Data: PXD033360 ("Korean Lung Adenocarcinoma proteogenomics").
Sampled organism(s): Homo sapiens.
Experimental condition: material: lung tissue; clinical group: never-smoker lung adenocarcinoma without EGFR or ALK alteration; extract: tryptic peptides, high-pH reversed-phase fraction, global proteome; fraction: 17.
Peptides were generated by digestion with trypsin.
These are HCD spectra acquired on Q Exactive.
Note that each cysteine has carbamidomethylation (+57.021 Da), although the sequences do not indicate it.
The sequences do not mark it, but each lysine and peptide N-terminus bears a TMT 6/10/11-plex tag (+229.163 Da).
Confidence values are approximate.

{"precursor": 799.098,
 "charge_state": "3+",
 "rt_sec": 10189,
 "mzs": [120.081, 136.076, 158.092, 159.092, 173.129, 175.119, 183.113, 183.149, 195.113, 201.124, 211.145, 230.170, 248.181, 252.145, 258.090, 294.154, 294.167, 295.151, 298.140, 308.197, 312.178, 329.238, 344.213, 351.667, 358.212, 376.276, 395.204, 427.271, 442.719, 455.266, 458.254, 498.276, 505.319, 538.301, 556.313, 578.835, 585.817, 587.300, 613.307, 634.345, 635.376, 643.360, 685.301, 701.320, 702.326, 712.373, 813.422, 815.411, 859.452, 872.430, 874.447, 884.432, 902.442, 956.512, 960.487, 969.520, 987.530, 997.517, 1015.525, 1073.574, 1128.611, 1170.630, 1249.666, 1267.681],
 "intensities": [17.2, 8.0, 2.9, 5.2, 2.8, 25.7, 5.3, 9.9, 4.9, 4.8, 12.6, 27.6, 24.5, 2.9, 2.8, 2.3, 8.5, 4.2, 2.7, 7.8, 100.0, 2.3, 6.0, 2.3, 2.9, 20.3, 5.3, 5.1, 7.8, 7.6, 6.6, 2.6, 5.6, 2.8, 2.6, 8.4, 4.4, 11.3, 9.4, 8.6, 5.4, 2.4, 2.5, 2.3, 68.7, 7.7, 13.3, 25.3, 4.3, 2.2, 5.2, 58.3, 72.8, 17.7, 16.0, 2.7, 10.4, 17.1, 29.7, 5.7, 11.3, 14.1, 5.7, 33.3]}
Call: NNEDISIIPPLFTVSVDHR
P(correct): 0.99
PTMs: only the fixed ones
Elemental formula: C104[13C]4H172N27[15N]O33
Intensity explained: 83%
Cleavages seen: 16 of 18
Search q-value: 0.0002
Protein: Translocon-associated protein subunit delta (SSR4, P51571)
Organism: Homo sapiens
Residues the ladder does not order: S15-D17
Marked peaks: 120.081 = F immonium, 158.092 = y(1)-NH3, 173.129 = int. IS-CO, 175.119 = y(1), 183.113 = int. IS-H2O, 183.149 = int. IP-CO, 195.113 = int. PP, 201.124 = int. IS, 211.145 = int. IP, 230.170 = tag ion, 294.167 = y(2)-H2O, 295.151 = y(2)-NH3, 308.197 = int. IPP, 312.178 = y(2), 344.213 = b(1), 358.212 = int. PLF, 455.266 = int. PPLF, 458.254 = b(2), 556.313 = int. PPLFT, 585.817 = y(10)^2, 587.300 = b(3), 613.307 = y(5), 634.345 = y(11)^2, 685.301 = b(4)-NH3, 702.326 = b(4), 712.373 = y(6), 813.422 = y(7), 815.411 = b(5), 874.447 = a(6), 884.432 = b(6)-H2O, 902.442 = b(6), 960.487 = y(8), 969.520 = y(17)^2, 987.530 = a(7), 997.517 = b(7)-H2O, 1015.525 = b(7), 1073.574 = y(9), 1128.611 = b(8), 1170.630 = y(10), 1249.666 = y(11)-H2O, 1267.681 = y(11)